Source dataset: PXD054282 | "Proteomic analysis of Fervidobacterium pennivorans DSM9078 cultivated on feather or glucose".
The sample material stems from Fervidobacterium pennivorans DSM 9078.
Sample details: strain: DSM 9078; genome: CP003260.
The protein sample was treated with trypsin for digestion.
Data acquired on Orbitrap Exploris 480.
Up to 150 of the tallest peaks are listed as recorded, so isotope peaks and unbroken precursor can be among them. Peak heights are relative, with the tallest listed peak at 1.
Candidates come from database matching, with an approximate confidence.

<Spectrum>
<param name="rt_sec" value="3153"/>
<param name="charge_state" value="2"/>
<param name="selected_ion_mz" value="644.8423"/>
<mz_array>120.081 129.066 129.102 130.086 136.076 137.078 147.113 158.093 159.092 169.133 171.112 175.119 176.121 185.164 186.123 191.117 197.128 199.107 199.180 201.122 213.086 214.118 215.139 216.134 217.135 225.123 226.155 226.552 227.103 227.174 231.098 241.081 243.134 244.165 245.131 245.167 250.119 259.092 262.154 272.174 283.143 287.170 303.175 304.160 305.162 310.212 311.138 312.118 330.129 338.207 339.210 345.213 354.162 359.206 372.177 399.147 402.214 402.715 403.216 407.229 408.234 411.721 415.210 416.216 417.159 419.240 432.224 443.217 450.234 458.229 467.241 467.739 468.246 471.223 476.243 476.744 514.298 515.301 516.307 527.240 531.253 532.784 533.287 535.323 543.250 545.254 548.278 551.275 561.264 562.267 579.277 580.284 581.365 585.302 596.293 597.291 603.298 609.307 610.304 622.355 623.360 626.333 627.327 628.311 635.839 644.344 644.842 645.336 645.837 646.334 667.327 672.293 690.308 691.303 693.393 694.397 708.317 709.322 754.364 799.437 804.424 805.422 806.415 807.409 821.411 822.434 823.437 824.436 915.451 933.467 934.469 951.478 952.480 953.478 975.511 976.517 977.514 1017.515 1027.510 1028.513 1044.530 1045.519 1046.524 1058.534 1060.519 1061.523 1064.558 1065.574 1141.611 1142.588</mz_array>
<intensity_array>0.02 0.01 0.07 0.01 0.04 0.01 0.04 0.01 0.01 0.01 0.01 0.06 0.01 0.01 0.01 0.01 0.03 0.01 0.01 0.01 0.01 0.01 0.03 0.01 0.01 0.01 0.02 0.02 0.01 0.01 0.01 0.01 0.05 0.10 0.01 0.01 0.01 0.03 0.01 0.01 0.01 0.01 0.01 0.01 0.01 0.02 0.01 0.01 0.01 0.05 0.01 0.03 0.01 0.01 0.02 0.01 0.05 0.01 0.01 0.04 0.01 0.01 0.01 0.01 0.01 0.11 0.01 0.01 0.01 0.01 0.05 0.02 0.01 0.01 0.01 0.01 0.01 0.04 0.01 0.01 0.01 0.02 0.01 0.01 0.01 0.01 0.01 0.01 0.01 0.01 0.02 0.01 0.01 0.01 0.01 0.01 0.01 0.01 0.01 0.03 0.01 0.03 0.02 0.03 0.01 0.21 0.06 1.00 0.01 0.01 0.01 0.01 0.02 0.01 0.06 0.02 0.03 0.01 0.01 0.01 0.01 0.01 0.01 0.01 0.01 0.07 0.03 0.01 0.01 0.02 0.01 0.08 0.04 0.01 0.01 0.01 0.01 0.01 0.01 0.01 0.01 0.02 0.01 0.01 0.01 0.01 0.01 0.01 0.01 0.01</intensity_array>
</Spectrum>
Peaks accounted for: 147.11 [y1 +K], 244.17 [y2 +P], 407.23 [y3 +Y], 535.32 [y4 +K], 622.36 [y5 +S], 693.39 [y6 +A], 822.43 [y7 +E], 411.72 [y7(2+)], 951.48 [y8 +E], 476.24 [y8(2+)], 1064.56 [y9 +I], 532.78 [y9(2+)], 225.12 [b2 +[Gln->pyro-Glu]-QI], 338.21 [b3 +I], 596.29 [b5 +EE], 667.33 [b6 +A], 754.36 [b7 +S], 1045.52 [b9 +KY], 129.10 [y1-H2O], 130.09 [y1-NH3], 226.16 [y2-H2O], 804.42 [y7-H2O], 933.47 [y8-H2O], 1027.51 [b9-H2O], 197.13 [a2], 310.21 [a3], 635.84 [prec-H2O(2+)], 644.84 [prec(2+)], 199.18 [internal II-CO], 215.14 [internal IE-CO], 216.13 [internal SK], 227.17 [internal II], 231.10 [internal EE-CO], 241.08 [internal EE-H2O], 243.13 [internal IE], 259.09 [internal EE], 287.17 [internal ASK], 312.12 [internal EEA-H2O], 330.13 [internal EEA], 372.18 [internal IEE], 416.22 [internal EASK], 417.16 [internal EEAS], 443.22 [internal IEEA], 450.23 [internal ASKY], 136.08 [immonium Y], 137.08 [immonium Y M+1], 245.17 [y2 M+1], 339.21 [b3 M+1], 408.23 [y3 M+1], 476.74 [y8(2+) M+1], 533.29 [y9(2+) M+1], 597.29 [b5 M+1], 623.36 [y5 M+1], 694.40 [y6 M+1], 805.42 [y7-H2O M+1], 823.44 [y7 M+1], 824.44 [y7 M+2], 934.47 [y8-H2O M+1], 952.48 [y8 M+1], 953.48 [y8 M+2], 1028.51 [b9-H2O M+1], 1046.52 [b9 M+1]
Peptide: [Gln->pyro-Glu]-QIIEEASKYPK
ID confidence: almost certain
Mods: cyclisation to pyroglutamate on the N-terminus
Molecular formula: C59H93N13O19
Calculated mass: 1287.6711 Da
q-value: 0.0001
Organism: Fervidobacterium pennivorans
Order not fixed by the main ion series: Q1-I2